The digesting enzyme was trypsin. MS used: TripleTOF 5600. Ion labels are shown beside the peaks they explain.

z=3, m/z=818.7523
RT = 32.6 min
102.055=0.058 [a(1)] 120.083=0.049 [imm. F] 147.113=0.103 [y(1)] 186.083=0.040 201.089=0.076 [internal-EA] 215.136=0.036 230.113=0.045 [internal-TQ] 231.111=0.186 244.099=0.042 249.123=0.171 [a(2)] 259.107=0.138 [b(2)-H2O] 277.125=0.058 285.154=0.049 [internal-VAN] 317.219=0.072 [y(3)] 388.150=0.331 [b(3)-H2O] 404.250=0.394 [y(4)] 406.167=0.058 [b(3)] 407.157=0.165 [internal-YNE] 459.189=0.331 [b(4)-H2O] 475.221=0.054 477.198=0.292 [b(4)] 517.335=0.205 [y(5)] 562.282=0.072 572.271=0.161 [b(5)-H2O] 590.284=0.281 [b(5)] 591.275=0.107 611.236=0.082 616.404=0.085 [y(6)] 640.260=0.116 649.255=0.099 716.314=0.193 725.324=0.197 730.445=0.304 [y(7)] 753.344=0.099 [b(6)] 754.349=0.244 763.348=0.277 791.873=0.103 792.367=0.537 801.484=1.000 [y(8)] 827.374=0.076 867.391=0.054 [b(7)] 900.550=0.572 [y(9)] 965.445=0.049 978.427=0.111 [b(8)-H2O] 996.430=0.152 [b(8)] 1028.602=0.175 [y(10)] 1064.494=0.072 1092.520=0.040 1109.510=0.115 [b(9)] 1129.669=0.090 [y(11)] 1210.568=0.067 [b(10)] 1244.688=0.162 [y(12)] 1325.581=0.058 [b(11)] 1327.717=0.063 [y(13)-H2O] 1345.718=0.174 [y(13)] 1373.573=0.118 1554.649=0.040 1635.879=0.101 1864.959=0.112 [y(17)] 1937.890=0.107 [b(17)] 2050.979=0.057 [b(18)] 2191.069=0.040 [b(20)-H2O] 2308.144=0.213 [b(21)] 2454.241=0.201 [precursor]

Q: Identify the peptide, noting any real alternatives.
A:
  EFEAIYNELTDTQVANVISAVK - confident, 99%

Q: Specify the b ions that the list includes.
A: b3, b4, b5, b6, b7, b8, b9, b10, b11, b17, b18 and b21.

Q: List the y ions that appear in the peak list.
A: y1, y3, y4, y5, y6, y7, y8, y9, y10, y11, y12, y13 and y17.